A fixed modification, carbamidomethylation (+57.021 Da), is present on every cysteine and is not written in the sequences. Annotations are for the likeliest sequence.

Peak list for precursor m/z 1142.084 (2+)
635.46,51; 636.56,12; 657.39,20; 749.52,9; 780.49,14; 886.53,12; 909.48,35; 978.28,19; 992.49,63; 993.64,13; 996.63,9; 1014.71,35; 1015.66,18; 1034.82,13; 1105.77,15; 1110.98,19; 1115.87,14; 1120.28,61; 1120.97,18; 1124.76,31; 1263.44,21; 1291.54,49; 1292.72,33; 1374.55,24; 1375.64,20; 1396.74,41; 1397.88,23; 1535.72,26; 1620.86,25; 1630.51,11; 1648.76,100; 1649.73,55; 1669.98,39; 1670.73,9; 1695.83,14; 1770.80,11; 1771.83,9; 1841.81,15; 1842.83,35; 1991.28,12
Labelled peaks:
| m/z | ion |
|---|---|
| 635.46 | y5 |
| 992.49 | y8 +PFL |
| 1105.77 | y9 +L |
| 1374.55 | y12 +PTA |
| 1669.98 | y15 +GSE[Cation:Na] |
| 1770.80 | y16 +T |
| 1841.81 | y17 +A |
| 978.28 | y18^2 +I |
| 1034.82 | y19^2 +I |
| 909.48 | b9 |
| 1291.54 | b13 |
| 1535.72 | b15 +PF |
| 1648.76 | b16 +L |
| 1620.86 | a16 |
| 636.56 | y5 M+1 |
| 993.64 | y8 M+1 |
| 1292.72 | b13 M+1 |
| 1375.64 | y12 M+1 |
| 1649.73 | b16 M+1 |
| 1771.83 | y16 M+1 |
Sequences that fit:
  NTIIATGSEPTALPFLPFDEK, carrying a sodium ion in place of a proton (+21.982 Da) at an undetermined site | high, 90%
From protein: Dihydrolipoyl dehydrogenase (Q04933)
Protein positions: 148-168
Measured neutral mass: 2282.153 Da

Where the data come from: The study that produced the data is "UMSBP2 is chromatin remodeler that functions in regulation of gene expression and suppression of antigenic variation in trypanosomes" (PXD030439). The sample was taken from Trypanosoma brucei. Sample conditions: material: cell lysate; treatment: affinity pull-down with TbUMSBP2 bait; extract: high-salt eluate, SDS-PAGE gel band, tryptic digest. The proteins underwent trypsin digestion. Tandem mass spectra were obtained on LTQ Orbitrap by means of CID fragmentation. Expect fragment mass errors of up to 0.5 m/z.